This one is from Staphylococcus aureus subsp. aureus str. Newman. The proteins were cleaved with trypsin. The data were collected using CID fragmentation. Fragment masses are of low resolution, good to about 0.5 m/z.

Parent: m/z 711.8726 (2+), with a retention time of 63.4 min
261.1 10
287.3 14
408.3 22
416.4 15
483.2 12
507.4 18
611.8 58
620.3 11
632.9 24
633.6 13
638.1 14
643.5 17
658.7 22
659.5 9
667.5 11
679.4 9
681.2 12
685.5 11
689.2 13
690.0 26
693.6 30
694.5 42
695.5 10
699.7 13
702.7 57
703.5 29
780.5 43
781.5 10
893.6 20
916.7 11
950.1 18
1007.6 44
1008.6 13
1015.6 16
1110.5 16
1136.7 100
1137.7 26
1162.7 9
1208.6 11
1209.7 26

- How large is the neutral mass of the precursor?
  Computed: 1421.731 Da. Method: (m/z − 1.00728) × 2.

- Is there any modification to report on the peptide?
  Yes, the peptide bears carbamidomethylation on the N-terminus and carbamidomethylation on C6.

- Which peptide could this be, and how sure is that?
  (+57.02)-TKENIC(+57.02)IVFGGK [85%]

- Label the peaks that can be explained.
  y10 1136.7; parent-H2O++ 702.7; y9 1007.6; y7 780.5; y10 isotope 1137.7; y11++ 632.9; y4 408.3; y8 893.6; y5 507.4; b5 643.5; b8 1015.6; b3 416.4; b2 287.3; y9 isotope 1008.6; b7 916.7; y7 isotope 781.5; y3 261.1; b9 1162.7

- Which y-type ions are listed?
  y3, y4, y5, y7, y8, y9, y10 and y11.

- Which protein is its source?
  D-alanine--D-alanine ligase (ddl, A6QIS7), residues 2 to 13.